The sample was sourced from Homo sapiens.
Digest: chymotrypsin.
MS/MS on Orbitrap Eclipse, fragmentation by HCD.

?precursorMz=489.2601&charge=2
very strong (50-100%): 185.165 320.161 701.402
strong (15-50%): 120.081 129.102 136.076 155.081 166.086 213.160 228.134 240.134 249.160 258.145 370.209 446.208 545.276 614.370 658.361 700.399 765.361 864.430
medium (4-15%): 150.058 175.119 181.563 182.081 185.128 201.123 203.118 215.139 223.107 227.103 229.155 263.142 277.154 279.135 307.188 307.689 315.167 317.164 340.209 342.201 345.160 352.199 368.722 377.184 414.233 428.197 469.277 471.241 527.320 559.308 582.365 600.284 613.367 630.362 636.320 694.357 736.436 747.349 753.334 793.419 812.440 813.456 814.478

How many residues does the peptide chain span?
9 residues.

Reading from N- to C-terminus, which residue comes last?
F (phenylalanine).

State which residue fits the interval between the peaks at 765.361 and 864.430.
Between the peaks lies a gap of 99.069, matching valine (V), for which the residue mass is 99.068.

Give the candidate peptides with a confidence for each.
IVEKGMPGF (confidence 99%)

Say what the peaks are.
120.081 [F immonium], 155.081 [internal-PG], 166.086 [y1], 185.165 [a2], 213.160 [b2], 223.107 [y2], 240.134 [internal-EK-H2O], 258.145 [internal-EK], 315.167 [internal-EKG], 317.164 [internal-KGM], 320.161 [y3], 342.201 [b3], 414.233 [internal-VEKG], 446.208 [internal-EKGM], 527.320 [b5], 630.362 [a6], 636.320 [y6], 658.361 [b6], 747.349 [y7-H2O], 765.361 [y7], 812.440 [b8], 864.430 [y8]

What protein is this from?
Isovaleryl-CoA dehydrogenase, mitochondrial (IVD, P26440), residues 229 to 237.

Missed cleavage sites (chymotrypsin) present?
Zero missed sites.

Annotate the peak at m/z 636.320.
m/z 636.320 is identified as y6, representing the last 6 residues (KGMPGF), charge 1+.